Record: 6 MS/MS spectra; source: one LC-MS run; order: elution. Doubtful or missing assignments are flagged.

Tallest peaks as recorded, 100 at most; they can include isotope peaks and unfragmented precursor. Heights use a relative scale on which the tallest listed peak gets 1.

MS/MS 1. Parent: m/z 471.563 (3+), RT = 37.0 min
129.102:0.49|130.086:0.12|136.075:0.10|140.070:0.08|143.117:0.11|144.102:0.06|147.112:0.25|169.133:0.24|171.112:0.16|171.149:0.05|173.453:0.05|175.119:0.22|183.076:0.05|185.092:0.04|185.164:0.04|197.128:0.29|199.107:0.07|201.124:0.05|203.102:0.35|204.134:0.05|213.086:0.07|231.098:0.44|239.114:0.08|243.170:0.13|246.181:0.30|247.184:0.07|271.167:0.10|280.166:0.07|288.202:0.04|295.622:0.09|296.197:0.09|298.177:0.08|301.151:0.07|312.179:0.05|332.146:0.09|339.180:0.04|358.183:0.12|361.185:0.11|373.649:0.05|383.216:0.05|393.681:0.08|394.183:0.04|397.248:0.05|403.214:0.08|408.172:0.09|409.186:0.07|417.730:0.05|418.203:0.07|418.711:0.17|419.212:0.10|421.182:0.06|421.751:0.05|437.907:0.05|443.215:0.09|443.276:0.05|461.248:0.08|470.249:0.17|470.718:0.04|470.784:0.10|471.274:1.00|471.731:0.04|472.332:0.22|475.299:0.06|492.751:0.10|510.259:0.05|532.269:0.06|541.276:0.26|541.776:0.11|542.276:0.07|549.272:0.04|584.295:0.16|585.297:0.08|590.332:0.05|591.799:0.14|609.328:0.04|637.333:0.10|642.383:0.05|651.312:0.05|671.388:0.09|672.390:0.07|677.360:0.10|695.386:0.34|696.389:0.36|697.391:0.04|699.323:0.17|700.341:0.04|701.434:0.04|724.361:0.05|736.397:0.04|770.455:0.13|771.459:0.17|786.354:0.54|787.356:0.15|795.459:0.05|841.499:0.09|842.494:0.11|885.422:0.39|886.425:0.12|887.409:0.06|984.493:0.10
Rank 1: not identified

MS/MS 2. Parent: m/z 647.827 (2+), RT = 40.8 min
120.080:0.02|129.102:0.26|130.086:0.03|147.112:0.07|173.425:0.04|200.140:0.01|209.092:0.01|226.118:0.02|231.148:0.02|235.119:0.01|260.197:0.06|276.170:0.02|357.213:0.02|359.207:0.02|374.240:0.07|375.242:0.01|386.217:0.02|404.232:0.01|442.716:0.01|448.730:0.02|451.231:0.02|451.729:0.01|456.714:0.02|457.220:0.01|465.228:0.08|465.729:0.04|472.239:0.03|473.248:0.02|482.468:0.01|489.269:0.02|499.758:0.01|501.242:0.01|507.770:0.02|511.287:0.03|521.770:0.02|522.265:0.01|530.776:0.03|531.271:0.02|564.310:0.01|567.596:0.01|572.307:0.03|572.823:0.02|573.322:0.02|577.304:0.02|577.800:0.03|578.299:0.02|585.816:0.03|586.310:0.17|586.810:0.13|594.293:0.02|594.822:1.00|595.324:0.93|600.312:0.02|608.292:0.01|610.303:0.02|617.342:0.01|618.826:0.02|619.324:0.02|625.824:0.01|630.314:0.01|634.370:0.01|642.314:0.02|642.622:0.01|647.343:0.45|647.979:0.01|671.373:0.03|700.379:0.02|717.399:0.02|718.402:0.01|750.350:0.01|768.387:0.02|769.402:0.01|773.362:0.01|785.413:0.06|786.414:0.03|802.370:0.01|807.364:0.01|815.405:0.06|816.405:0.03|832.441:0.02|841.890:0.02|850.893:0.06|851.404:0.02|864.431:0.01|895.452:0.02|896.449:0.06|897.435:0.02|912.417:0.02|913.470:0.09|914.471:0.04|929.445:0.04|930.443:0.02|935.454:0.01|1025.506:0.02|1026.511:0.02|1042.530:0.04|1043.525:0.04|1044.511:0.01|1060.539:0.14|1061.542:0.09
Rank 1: not identified

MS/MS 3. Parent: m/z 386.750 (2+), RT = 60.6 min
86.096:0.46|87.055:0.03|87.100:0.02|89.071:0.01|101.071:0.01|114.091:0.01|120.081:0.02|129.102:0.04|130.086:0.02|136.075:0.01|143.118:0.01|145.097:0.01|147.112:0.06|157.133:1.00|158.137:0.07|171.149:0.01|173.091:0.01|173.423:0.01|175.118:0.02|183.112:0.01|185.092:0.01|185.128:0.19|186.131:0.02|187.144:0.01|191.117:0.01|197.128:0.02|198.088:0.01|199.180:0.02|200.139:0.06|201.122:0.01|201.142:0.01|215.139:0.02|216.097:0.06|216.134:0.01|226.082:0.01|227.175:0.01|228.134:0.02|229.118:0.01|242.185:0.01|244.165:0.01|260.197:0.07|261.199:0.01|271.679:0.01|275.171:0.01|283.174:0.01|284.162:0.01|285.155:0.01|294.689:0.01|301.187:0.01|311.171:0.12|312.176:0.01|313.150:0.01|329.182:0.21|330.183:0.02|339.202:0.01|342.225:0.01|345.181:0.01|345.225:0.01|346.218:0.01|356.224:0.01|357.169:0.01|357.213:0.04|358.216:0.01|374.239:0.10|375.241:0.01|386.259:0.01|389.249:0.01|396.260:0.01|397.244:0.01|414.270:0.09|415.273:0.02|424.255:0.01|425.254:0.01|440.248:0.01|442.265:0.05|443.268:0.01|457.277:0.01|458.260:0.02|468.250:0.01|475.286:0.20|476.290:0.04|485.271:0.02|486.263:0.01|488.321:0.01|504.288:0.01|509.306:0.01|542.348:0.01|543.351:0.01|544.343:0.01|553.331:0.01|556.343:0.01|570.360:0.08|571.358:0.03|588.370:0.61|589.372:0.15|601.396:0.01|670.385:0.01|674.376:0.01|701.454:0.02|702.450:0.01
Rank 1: AILTNIK
Confidence: 98%
Competing matches: none found
Matched intensity: 89%
Bonds covered: 6 of 6
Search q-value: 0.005
Order not fixed by the main ion series: none
Matched peaks: {"86.096": "imm L/I", "87.055": "imm N", "87.100": "imm L/I 13C", "129.102": "y1-H2O", "130.086": "y1-NH3", "147.112": "y1", "157.133": "a2", "158.137": "a2 13C", "185.128": "b2", "186.131": "b2 13C", "187.144": "LT-CO internal", "197.128": "LT-H2O internal", "198.088": "TN-H2O internal", "199.180": "IL-CO internal", "200.139": "NI-CO internal", "201.142": "NI-CO internal 13C", "215.139": "LT internal", "216.097": "TN internal", "227.175": "IL internal", "228.134": "NI internal", "242.185": "y2-H2O", "260.197": "y2", "261.199": "y2 13C", "294.689": "y5 2+", "311.171": "LTN-H2O internal", "312.176": "LTN-H2O internal 13C", "329.182": "LTN internal", "330.183": "LTN internal 13C", "342.225": "y6-H2O 2+", "357.213": "y3-NH3", "358.216": "y3-NH3 13C", "374.239": "y3", "375.241": "y3 13C", "442.265": "ILTN internal", "443.268": "ILTN internal 13C", "457.277": "y4-H2O", "458.260": "y4-NH3", "475.286": "y4", "476.290": "y4 13C", "570.360": "y5-H2O", "571.358": "y5-H2O 13C", "588.370": "y5", "589.372": "y5 13C", "701.454": "y6"}

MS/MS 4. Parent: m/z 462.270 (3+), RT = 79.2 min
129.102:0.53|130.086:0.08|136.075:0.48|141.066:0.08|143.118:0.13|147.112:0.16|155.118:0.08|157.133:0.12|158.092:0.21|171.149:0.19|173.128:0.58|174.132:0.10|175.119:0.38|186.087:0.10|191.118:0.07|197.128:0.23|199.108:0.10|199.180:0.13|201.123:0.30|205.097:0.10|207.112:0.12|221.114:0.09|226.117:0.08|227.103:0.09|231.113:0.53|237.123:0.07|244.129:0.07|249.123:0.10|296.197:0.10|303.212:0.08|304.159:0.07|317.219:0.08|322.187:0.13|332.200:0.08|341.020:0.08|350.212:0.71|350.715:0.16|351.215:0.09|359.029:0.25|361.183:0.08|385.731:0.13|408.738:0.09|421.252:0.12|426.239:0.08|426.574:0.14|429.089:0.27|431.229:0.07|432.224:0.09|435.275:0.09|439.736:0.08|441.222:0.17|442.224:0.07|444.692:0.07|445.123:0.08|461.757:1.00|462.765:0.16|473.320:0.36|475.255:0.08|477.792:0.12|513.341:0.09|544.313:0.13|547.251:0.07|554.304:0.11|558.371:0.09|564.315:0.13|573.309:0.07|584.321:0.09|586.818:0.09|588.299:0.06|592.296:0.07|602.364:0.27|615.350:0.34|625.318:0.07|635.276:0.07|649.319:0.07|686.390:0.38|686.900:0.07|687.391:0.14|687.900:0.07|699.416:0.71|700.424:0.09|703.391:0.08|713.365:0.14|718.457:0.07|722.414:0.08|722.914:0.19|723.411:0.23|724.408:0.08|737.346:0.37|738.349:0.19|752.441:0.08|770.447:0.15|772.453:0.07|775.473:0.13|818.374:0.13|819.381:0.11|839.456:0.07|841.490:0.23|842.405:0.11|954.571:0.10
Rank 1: no peptide assigned

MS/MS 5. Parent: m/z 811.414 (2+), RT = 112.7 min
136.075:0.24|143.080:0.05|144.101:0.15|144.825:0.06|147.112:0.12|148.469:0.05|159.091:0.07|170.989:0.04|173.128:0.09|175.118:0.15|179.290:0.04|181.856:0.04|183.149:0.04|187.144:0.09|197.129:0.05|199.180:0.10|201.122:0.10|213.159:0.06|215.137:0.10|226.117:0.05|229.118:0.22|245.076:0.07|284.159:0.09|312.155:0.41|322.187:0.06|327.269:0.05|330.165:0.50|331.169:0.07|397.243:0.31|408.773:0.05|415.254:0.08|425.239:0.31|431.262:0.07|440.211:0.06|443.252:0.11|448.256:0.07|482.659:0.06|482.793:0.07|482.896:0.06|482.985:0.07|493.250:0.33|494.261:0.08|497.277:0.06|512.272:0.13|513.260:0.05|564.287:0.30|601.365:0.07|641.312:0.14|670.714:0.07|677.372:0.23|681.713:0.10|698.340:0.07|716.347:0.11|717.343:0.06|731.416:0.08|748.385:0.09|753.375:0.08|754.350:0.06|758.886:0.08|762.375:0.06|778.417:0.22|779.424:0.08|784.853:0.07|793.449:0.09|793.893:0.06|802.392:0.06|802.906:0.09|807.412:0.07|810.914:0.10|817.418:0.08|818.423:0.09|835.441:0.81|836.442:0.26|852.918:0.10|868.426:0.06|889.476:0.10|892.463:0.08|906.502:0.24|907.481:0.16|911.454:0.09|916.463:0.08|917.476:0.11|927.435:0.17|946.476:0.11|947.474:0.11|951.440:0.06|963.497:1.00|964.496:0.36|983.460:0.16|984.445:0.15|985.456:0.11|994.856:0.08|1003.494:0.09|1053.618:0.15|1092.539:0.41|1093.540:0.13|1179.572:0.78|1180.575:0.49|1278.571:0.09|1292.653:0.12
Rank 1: not identified

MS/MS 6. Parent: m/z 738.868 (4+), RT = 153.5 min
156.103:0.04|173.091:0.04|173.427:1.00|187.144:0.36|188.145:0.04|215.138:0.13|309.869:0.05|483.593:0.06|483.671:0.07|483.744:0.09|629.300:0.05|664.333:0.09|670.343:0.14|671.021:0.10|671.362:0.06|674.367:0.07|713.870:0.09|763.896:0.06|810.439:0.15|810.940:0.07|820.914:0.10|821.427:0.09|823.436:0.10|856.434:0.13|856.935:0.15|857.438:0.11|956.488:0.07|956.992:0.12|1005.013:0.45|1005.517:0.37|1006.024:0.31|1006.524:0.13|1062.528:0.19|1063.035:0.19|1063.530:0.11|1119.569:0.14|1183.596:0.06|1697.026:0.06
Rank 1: TIEDGAELDPSIADVVAHAMKDWAIER
Confidence: 90%
Competing matches: none found
Matched intensity: 63%
Bonds covered: 11 of 26
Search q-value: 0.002
Order not fixed by the main ion series: T1-I2, E3-A6, E7-L8, S11-I12, D14-V15, A17-H18, A19-D22, W23-R27
Matched peaks: {"187.144": "a2", "188.145": "a2 13C", "215.138": "b2", "664.333": "y11 2+", "670.343": "y18 3+", "674.367": "y5", "713.870": "y12 2+", "820.914": "y14 2+", "856.434": "y15 2+", "856.935": "y15 2+ 13C", "857.438": "y15 2+ 13C2", "956.488": "y17 2+", "956.992": "y17 2+ 13C", "1005.013": "y18 2+", "1005.517": "y18 2+ 13C", "1006.024": "y18 2+ 13C2", "1006.524": "y18 2+ 13C3", "1062.528": "y19 2+", "1063.035": "y19 2+ 13C", "1063.530": "y19 2+ 13C2", "1119.569": "y9", "1183.596": "y21 2+"}

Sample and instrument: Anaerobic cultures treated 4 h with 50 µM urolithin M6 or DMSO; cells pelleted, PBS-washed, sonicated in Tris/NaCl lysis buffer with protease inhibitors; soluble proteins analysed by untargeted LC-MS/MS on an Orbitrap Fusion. Experimental condition: material: cell lysate; treatment: vehicle (DMSO); time: 4 h. Enzymatic digestion was performed using trypsin. Spectrometer: Orbitrap Fusion.